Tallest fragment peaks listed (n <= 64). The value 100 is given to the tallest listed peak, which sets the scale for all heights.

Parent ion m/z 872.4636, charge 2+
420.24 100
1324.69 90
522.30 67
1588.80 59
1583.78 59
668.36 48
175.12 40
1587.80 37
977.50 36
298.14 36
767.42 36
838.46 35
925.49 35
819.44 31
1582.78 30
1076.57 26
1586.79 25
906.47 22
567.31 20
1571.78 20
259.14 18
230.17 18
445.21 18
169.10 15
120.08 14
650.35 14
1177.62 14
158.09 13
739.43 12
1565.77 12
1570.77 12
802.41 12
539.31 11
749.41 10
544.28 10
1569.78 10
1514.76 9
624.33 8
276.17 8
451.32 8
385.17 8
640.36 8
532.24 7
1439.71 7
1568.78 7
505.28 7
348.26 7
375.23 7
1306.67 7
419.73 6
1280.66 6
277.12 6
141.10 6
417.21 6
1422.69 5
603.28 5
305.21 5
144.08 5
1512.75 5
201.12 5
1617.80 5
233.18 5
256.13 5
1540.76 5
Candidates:
- [TMTpro]-DFTVASPAEFVTR, 99%
Error: -2.1 ppm
Bond coverage: 10 of 12
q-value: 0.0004
Precursor neutral mass: 1742.913 Da
Residues whose order the peaks leave open: P7-E9
Peak annotations: 120.08 imm F | 141.10 internal PA-CO | 158.09 y1-NH3 | 169.10 internal PA | 175.12 y1 | 201.12 internal TV | 256.13 internal ASP | 259.14 y2-NH3 | 276.17 y2 | 277.12 internal EF | 298.14 internal PAE | 305.21 whole tag | 375.23 y3 | 385.17 internal SPAE | 420.24 b1 | 445.21 internal PAEF | 505.28 y4-NH3 | 522.30 y4 | 539.31 a2 | 544.28 internal PAEFV | 567.31 b2 | 640.36 a3 | 650.35 b3-H2O | 668.36 b3 | 739.43 a4 | 749.41 b4-H2O | 767.42 b4 | 802.41 y7-NH3 | 819.44 y7 | 838.46 b5 | 906.47 y8 | 925.49 b6 | 977.50 y9 | 1076.57 y10 | 1177.62 y11 | 1306.67 y12-H2O | 1324.69 y12

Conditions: Sampled organism(s): Rattus norvegicus. The sample: material: whole brain. Proteolysis was carried out with trypsin. For these measurements the instrument was Orbitrap Fusion and fragmentation was done by HCD.